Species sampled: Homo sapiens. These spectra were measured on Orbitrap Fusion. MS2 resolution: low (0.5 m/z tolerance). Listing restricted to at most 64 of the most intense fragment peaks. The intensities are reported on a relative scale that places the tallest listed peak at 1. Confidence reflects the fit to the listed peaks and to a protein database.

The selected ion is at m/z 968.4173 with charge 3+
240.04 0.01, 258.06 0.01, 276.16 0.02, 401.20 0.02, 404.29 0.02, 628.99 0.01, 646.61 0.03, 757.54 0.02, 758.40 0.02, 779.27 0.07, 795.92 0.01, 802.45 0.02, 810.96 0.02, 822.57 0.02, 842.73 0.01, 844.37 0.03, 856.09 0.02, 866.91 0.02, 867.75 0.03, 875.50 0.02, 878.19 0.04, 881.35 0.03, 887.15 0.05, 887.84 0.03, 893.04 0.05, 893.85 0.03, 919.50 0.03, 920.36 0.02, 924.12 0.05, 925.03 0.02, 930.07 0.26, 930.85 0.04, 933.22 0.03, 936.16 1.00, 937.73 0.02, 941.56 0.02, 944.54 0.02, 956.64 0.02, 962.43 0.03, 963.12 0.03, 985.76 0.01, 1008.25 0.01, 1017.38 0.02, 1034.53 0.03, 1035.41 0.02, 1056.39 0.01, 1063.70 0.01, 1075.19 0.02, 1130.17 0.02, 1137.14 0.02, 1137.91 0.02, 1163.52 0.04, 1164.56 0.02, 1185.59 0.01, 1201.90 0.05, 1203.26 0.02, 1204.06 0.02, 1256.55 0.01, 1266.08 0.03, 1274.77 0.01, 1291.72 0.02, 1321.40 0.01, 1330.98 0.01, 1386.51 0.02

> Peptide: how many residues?
It contains 23 residues.

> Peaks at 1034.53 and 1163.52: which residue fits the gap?
The residue mass of glutamate (E) is 129.04, which matches the gap of 128.99.

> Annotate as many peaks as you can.
| m/z | ion |
|---|---|
| 404.29 | y3 |
| 919.50 | y7 |
| 1034.53 | y8 |
| 1163.52 | y9 |
| 646.61 | y10 2+ |
| 875.50 | y14 2+ |
| 933.22 | y15 2+ |
| 1203.26 | y20-H3PO4 2+ |
| 1256.55 | b11-H3PO4 |
| 1201.90 | b20-H3PO4 2+ |
| 844.37 | b21-H3PO4 3+ |
| 936.16 | parent-H3PO4 3+ |
| 962.43 | parent-H2O 3+ |
| 920.36 | y7 13C |
| 1035.41 | y8 13C |
| 1164.56 | y9 13C |

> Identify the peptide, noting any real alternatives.
ERDKEVS(+79.97)DDEAEEKEDKEEEKEK, 99%

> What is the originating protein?
Heat shock protein HSP 90-alpha (HSP90AA1, P07900), residues 225 to 247.

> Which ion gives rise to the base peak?
m/z 936.16 is assigned as parent-H3PO4 3+, that is, the whole peptide after loss of phosphoric acid.

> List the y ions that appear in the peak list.
y3, y7, y8, y9, y10, y14 and y15.

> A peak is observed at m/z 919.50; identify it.
Ion y7 is the peak at m/z 919.50: the last 7 residues (KEEEKEK), charge 1+.